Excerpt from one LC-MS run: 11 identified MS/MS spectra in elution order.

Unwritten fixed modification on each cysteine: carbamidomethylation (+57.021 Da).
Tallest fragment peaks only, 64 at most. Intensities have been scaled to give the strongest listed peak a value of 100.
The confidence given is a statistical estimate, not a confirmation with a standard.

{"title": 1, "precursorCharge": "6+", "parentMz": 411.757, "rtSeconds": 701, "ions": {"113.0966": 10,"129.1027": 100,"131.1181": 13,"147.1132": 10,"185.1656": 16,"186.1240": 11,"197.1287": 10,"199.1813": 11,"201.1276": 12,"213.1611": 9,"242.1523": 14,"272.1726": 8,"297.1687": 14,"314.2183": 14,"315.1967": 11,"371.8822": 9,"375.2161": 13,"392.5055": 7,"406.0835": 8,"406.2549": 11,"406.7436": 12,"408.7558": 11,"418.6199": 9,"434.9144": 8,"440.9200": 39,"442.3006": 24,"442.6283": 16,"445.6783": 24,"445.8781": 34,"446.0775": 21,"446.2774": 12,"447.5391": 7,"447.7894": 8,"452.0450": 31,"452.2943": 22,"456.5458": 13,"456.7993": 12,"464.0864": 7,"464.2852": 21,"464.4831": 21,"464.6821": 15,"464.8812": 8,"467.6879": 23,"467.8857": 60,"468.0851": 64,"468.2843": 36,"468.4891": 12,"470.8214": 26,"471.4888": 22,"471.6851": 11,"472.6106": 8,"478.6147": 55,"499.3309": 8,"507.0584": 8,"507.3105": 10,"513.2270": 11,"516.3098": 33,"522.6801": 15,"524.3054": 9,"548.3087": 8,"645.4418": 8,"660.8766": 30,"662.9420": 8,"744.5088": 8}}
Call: LQAKSDEKAAVAGKKPVVGKKGKK (90%)
Monoisotopic mass: 2464.4853 Da | Bonds covered: 8 of 23 | From protein: Large ribosomal subunit protein uL4 (RPL4, P36578) | Species: Homo sapiens
What each peak is:
y1-H2O 129.1027
y9^2+ 470.8214
y13^3+ 442.3006
y16^3+ 522.6801
y9^3+ 314.2183
b2 242.1523
prec-H2O^6+ 408.7558
y3-NH3 315.1967
y1 147.1132
y12^3+ 418.6199
y13^2+ 662.9420
y6 645.4418
y7 744.5088

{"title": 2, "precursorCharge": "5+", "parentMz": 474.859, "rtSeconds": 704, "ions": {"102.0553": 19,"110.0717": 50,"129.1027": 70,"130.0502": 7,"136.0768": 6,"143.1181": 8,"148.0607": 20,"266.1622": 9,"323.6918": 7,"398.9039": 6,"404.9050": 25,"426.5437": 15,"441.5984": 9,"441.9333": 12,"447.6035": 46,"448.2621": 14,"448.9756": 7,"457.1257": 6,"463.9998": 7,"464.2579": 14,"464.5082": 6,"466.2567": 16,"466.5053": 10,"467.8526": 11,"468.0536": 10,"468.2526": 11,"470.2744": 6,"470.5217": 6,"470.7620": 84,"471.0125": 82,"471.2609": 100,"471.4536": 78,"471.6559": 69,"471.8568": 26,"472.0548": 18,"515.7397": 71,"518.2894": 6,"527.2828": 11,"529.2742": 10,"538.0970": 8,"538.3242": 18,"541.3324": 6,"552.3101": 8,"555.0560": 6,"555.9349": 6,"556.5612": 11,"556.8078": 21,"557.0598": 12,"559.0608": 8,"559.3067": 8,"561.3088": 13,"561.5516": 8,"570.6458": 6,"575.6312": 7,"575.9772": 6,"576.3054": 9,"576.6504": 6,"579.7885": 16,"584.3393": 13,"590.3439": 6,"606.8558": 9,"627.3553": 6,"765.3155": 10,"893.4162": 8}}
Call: HKYSGREGDKHTLSKKELKE (90%)
Monoisotopic mass: 2369.2452 Da | Bonds covered: 7 of 19 | From protein: Protein S100-A6 (S100A6, P06703) | Species: Homo sapiens
What each peak is:
prec-H2O^5+ 471.2609
prec-NH3^5+ 471.4536
b9^2+ 515.7397
prec-NH3^5+ M+1 471.6559
H immonium 110.0717
y11^3+ 447.6035
prec-NH3^5+ M+2 471.8568
y10^3+ 404.9050
y1 148.0607
E immonium 102.0553
y9^2+ 538.3242
prec-NH3^5+ M+3 472.0548
b10^2+ 579.7885
b2 266.1622
y10^2+ 606.8558
b15^3+ 575.6312
y1-H2O 130.0502
y5^2+ 323.6918
y4 518.2894
Y immonium 136.0768

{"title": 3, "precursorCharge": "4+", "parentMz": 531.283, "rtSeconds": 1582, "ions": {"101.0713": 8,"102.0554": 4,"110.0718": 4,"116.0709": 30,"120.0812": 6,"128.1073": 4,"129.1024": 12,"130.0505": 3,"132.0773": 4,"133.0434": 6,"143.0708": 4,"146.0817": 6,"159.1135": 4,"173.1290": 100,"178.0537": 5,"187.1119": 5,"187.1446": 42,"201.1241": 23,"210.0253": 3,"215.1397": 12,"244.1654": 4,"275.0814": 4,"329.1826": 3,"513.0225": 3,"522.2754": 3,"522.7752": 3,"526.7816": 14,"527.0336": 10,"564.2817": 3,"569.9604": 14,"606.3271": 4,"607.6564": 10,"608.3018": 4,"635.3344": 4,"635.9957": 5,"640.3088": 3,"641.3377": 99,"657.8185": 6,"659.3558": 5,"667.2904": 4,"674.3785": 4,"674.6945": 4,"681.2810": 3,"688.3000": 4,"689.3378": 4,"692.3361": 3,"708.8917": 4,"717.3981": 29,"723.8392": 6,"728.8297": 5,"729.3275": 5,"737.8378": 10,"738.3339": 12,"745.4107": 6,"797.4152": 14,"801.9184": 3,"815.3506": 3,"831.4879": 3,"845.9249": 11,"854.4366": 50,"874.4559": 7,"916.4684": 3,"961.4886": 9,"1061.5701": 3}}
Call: TVTINCPFKTENAQKRKS (90%)
Monoisotopic mass: 2121.1001 Da | Bonds covered: 7 of 17 | From protein: Polymeric immunoglobulin receptor (PIGR, P01833) | Species: Homo sapiens
What each peak is:
a2 173.1290
y16^3+ 641.3377
y14^2+ 854.4366
int TI-CO 187.1446
y12^2+ 717.3981
b2 201.1241
y13^2+ 797.4152
y14^3+ 569.9604
prec-H2O^4+ 526.7816
int TI 215.1397
y14-NH3^2+ 845.9249
y15^3+ 607.6564
prec-NH3^4+ 527.0336
Q immonium 101.0713
F immonium 120.0812
C(cam) immonium 133.0434
y3-NH3^2+ 187.1119
E immonium 102.0554
int NC 275.0814
b6 689.3378
y12-NH3^2+ 708.8917
y9 1061.5701
y9-NH3^2+ 522.7752
y7 831.4879
b9-H2O^2+ 522.2754
int TIN 329.1826

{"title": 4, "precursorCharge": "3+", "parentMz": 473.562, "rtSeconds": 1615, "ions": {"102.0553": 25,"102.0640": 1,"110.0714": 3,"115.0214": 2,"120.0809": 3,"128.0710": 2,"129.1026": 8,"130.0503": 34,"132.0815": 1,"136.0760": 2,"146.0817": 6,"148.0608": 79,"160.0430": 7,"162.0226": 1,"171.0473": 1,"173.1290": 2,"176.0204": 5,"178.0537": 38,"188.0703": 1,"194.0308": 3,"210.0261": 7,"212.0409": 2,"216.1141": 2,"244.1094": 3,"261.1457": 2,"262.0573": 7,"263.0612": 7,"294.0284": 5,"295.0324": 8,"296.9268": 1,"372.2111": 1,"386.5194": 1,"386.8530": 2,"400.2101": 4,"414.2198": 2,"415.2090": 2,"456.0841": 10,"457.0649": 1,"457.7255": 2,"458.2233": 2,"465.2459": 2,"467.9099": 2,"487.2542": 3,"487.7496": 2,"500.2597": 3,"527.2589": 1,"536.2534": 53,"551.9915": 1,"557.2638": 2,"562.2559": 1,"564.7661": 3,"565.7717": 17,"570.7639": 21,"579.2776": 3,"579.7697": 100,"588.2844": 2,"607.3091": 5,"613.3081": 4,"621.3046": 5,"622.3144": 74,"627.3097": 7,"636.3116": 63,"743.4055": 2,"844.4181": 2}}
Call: GWRPSSREDSLE (99%)
Monoisotopic mass: 1417.6586 Da | Bonds covered: 6 of 11 | From protein: Chromogranin-A (CHGA, P10645) | Species: Homo sapiens
What each peak is:
b10^2+ 579.7697
y1 148.0608
b11^2+ 636.3116
b9^2+ 536.2534
y1-H2O 130.0503
E immonium 102.0553
b10-H2O^2+ 570.7639
b11-H2O^2+ 627.3097
b3 400.2101
y10-H2O^2+ 579.2776
b2 244.1094
y2 261.1457
b7^2+ 414.2198
a2 216.1141
y10^2+ 588.2844
a3 372.2111

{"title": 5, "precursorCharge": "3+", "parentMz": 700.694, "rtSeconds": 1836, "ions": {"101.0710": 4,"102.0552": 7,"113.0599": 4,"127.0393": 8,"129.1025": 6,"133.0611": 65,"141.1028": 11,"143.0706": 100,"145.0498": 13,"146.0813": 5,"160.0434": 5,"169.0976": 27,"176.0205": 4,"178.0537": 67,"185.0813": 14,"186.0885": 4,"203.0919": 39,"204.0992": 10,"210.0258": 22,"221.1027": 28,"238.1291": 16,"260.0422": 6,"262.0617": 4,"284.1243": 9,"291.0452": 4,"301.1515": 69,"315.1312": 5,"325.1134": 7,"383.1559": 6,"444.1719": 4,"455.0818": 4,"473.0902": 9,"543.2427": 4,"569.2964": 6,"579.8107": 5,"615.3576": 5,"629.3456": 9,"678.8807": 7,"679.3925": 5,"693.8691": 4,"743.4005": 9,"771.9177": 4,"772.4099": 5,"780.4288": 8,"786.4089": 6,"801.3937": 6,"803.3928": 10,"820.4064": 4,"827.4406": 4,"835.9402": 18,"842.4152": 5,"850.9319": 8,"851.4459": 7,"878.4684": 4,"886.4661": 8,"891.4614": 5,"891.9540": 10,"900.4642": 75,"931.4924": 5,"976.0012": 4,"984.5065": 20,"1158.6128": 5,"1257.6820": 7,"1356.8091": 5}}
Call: DTISRTEKQVVVEGQEPAN (99%)
Monoisotopic mass: 2099.0495 Da | Bonds covered: 11 of 18 | From protein: Villin-1 (VIL1, P09327) | Species: Homo sapiens
What each peak is:
b16^2+ 900.4642
y3 301.1515
y1 133.0611
int PA 169.0976
b18^2+ 984.5065
b15^2+ 835.9402
int PA-CO 141.1028
y2 204.0992
b7 803.3928
b16-NH3^2+ 891.9540
y3-NH3 284.1243
b13^2+ 743.4005
b11^2+ 629.3456
E immonium 102.0552
b12^2+ 678.8807
b11 1257.6820
b16-H2O^2+ 891.4614
b10 1158.6128
b10^2+ 579.8107
int EGQ 315.1312
b8 931.4924
b14^2+ 771.9177
Q immonium 101.0710
b18-NH3^2+ 976.0012
int EGQE 444.1719
y2-H2O 186.0885

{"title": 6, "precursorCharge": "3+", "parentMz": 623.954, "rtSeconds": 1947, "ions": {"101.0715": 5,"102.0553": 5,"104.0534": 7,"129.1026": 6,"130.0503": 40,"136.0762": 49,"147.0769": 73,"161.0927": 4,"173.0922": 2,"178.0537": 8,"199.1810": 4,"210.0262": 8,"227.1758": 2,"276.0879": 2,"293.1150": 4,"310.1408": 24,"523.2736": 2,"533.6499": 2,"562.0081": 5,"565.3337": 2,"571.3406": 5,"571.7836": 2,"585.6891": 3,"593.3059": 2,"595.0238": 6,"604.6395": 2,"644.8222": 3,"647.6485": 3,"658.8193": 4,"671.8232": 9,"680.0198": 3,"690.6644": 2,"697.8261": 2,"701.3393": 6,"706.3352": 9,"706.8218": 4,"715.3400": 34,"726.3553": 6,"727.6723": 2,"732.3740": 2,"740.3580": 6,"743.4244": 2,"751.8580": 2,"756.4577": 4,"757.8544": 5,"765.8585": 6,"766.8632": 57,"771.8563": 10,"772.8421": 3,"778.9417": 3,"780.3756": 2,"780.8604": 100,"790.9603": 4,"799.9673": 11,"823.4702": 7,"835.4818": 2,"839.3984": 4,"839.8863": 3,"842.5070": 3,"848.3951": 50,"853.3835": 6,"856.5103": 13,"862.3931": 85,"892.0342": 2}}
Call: EDIANRSRAEAESMYQ (90%)
Monoisotopic mass: 1868.8323 Da | Bonds covered: 5 of 15 | From protein: Keratin, type II cytoskeletal 8 (KRT8, P05787) | Species: Homo sapiens
What each peak is:
b14^2+ 780.8604
b15^2+ 862.3931
y1 147.0769
Y immonium 136.0762
y1-NH3 130.0503
b13^2+ 715.3400
y2 310.1408
b14-H2O^2+ 771.8563
b13-H2O^2+ 706.3352
b12^2+ 671.8232
M immonium 104.0534
b15-H2O^2+ 853.3835
a1 102.0553
Q immonium 101.0715
b13-NH3^2+ 706.8218
y2-NH3 293.1150
b10^2+ 571.7836

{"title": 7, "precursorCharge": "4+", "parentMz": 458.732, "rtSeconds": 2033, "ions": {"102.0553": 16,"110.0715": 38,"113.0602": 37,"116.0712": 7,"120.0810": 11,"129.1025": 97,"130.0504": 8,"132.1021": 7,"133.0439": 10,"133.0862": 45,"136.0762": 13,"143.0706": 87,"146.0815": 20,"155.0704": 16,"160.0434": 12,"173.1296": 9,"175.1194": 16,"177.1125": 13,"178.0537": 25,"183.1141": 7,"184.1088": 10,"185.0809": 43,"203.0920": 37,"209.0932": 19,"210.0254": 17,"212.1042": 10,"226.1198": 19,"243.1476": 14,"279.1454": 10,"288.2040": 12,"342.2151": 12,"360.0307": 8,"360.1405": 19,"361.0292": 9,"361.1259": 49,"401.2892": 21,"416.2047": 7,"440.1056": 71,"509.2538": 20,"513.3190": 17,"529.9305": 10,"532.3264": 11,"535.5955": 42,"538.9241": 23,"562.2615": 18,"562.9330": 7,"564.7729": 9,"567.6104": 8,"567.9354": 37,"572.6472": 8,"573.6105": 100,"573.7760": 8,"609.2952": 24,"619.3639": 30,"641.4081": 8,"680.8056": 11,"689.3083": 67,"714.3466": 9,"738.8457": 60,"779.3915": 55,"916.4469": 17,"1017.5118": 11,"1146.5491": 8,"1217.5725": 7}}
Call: LNKVCAETHCSMLLR (99%)
Monoisotopic mass: 1830.8903 Da | Bonds covered: 14 of 14 | From protein: Mucin-6 (MUC6, Q6W4X9) | Species: Homo sapiens
What each peak is:
y14^3+ 573.6105
y11^2+ 689.3083
y12^2+ 738.8457
y6 779.3915
y13^3+ 535.5955
H immonium 110.0715
y5 619.3639
y10^2+ 609.2952
y3 401.2892
y8^2+ 509.2538
b8 916.4469
E immonium 102.0553
y1 175.1194
int NKV 342.2151
y2 288.2040
y11-NH3^2+ 680.8056
y8 1017.5118
y4 532.3264
C(cam) immonium 133.0439
y9-H2O^2+ 564.7729
y9^2+ 573.7760
y9 1146.5491
y10 1217.5725

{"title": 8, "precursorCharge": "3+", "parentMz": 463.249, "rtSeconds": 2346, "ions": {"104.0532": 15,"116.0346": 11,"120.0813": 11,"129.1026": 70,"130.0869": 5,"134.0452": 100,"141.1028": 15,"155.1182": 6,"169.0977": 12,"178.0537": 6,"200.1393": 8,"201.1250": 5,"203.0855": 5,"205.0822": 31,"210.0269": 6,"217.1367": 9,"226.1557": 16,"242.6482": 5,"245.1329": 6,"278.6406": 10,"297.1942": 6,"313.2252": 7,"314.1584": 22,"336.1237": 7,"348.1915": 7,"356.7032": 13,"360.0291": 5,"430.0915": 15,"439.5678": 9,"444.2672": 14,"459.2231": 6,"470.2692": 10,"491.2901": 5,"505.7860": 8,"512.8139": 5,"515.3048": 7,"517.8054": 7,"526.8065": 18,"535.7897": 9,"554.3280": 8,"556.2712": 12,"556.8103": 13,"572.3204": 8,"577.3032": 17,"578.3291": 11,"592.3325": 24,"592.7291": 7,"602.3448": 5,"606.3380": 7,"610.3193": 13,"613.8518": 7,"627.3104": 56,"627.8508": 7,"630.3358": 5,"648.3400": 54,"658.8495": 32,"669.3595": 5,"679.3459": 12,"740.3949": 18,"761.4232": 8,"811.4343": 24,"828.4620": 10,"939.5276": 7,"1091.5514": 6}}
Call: APKSQDLAKIMAD (99%)
Monoisotopic mass: 1386.7177 Da | Bonds covered: 10 of 12 | From protein: Keratin, type I cytoskeletal 18 (KRT18, P05783) | Species: Homo sapiens
What each peak is:
y1 134.0452
b6 627.3104
y6 648.3400
y12^2+ 658.8495
y2 205.0822
b8 811.4343
b11^2+ 592.3325
b6^2+ 314.1584
b10^2+ 526.8065
b7 740.3949
y5 577.3032
int PK 226.1557
a2 141.1028
M immonium 104.0532
int AKIM 444.2672
y11^2+ 610.3193
b2 169.0977
int PKSQD 556.2712
y1-H2O 116.0346
b9^2+ 470.2692
int IM-CO 217.1367
y12^3+ 439.5678
int AK 200.1393
y7 761.4232
y3 336.1237
b10-H2O^2+ 517.8054
b9 939.5276
int LAK 313.2252
b12^2+ 627.8508
int KSQD 459.2231
int IM 245.1329
b3 297.1942
y10 1091.5514
int MA 203.0855
y6-H2O 630.3358
int PKSQDL 669.3595

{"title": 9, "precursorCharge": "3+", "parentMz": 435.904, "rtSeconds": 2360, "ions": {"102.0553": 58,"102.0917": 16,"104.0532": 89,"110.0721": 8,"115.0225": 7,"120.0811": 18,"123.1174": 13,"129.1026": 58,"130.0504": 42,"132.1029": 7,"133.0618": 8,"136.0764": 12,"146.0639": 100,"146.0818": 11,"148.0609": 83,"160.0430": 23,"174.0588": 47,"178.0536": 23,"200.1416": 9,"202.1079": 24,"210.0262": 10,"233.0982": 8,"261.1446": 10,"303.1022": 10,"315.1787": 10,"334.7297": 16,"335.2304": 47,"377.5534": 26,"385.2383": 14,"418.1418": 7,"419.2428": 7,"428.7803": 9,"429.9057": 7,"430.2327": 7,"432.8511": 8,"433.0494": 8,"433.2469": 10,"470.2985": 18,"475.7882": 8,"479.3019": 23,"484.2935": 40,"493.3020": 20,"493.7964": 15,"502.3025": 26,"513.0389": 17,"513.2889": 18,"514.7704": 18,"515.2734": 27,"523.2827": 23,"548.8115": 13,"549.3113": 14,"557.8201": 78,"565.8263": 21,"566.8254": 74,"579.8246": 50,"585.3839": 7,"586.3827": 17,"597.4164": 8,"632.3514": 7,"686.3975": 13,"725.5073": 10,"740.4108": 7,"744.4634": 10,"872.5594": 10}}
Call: (+42.01)-MEMKKKINLE (99%)
Monoisotopic mass: 1304.6832 Da | Bonds covered: 6 of 9 | From protein: Acidic leucine-rich nuclear phosphoprotein 32 family member E (ANP32E, Q9BTT0) | Species: Homo sapiens
What each peak is:
a1 146.0639
M immonium 104.0532
y1 148.0609
y9-H2O^2+ 557.8201
y9^2+ 566.8254
E immonium 102.0553
b9^2+ 579.8246
b1 174.0588
y1-H2O 130.0504
y8^2+ 502.3025
b8^2+ 523.2827
y8-H2O^2+ 493.3020
b8-NH3^2+ 514.7704
b2 303.1022
y2 261.1446
y6 744.4634
y7 872.5594

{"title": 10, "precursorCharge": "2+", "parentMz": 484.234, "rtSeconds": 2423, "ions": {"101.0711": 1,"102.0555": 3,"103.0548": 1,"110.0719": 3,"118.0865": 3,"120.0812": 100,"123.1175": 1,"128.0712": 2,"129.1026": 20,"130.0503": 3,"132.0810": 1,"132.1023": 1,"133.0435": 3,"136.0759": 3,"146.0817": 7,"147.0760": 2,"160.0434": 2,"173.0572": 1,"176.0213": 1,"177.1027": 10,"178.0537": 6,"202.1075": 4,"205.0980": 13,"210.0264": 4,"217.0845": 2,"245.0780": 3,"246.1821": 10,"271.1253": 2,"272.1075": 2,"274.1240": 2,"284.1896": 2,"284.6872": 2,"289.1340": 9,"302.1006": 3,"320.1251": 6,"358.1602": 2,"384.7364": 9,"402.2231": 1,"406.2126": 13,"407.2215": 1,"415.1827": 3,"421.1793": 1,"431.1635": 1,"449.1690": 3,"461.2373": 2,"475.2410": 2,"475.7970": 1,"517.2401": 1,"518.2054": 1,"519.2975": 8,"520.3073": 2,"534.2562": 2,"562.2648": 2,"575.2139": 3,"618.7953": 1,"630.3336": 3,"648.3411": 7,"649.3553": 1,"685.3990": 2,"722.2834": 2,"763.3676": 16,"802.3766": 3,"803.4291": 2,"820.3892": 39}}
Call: FGDELCKV (99%)
Monoisotopic mass: 966.4481 Da | Bonds covered: 7 of 7 | From protein: Albumin (ALB, P02769) | Species: Bos taurus
What each peak is:
F immonium 120.0812
y7 820.3892
y6 763.3676
y3 406.2126
b2 205.0980
y2 246.1821
a2 177.1027
int CK 289.1340
y4 519.2975
y5 648.3411
b3 320.1251
b4 449.1690
int GDE 302.1006
int GDEL 415.1827
y7-H2O 802.3766
y1 118.0865
E immonium 102.0555
int DE 245.0780
y5-H2O 630.3336
C(cam) immonium 133.0435
b6 722.2834
int DEL 358.1602
int LC 274.1240
int DE-CO 217.0845
int GD 173.0572

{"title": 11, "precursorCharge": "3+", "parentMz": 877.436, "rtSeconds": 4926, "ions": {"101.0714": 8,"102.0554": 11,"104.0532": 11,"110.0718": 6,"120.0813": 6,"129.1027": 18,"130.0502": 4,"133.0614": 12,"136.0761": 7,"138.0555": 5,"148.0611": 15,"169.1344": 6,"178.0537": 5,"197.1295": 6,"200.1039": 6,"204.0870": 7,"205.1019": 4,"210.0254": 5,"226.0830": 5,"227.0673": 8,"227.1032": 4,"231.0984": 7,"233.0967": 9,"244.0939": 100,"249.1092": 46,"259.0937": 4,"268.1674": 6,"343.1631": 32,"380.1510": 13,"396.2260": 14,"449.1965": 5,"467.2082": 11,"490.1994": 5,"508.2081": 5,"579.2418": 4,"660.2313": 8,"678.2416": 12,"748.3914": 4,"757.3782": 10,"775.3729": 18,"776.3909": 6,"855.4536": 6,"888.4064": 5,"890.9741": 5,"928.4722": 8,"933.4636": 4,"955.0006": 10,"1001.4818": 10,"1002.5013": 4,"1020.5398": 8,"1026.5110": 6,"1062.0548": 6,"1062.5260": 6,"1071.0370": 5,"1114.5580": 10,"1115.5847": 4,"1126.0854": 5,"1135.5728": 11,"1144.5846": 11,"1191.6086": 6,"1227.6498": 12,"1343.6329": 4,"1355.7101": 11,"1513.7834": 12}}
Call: DQVPDTESETKILLQGTPVAQMTE (90%)
Monoisotopic mass: 2629.2793 Da | Bonds covered: 9 of 23 | From protein: Complement C3 (C3, Q2UVX4) | Species: Bos taurus
What each peak is:
b2 244.0939
y2 249.1092
b3 343.1631
y7 775.3729
y1 148.0611
int PVAQ 396.2260
y3 380.1510
y21^2+ 1144.5846
y21-H2O^2+ 1135.5728
M immonium 104.0532
E immonium 102.0554
int MT 233.0967
Q immonium 101.0714
b2-NH3 227.0673
b17^2+ 928.4722
y2-H2O 231.0984
int AQ 200.1039
int VP 197.1295
b22^2+ 1191.6086
b14-H2O^2+ 776.3909
int VP-CO 169.1344
int PVA 268.1674
b20^2+ 1062.0548
y4 508.2081
b2-H2O 226.0830
b21^2+ 1126.0854
y4-H2O 490.1994
y1-H2O 130.0502
y5 579.2418
b12 1343.6329
int MT-CO 205.1019

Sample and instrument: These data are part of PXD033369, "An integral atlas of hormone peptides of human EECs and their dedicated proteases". Origin (species): Homo sapiens. Lysates: urea lysis, methanol/chloroform peptide extraction; supernatants acidified. Reduction/alkylation, Oasis HLB SPE. Nano-LC C18 (Poroshell 50 cm), 95 min gradient, Orbitrap Exploris 480 DDA, stepped HCD. No protease was added before measurement. MS/MS acquired on Orbitrap Exploris 480.